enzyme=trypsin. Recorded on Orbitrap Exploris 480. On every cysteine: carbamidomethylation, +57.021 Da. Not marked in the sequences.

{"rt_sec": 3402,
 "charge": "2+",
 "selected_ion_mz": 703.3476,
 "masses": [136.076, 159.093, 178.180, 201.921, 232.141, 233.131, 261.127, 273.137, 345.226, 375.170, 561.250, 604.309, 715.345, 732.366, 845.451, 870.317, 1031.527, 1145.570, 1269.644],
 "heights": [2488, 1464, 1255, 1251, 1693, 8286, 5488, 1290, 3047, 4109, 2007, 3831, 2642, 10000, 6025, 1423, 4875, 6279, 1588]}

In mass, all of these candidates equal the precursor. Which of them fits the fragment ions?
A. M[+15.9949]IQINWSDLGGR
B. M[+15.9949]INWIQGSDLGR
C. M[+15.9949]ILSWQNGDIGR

B, i.e. M[+15.9949]INWIQGSDLGR.

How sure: secure, 99%
Assigned peaks: 159.093 (imm W); 232.141 (y2); 233.131 (a2); 261.127 (b2); 345.226 (y3); 375.170 (b3); 561.250 (b4); 604.309 (y6); 715.345 (y7-17); 732.366 (y7); 845.451 (y8); 1031.527 (y9); 1145.570 (y10)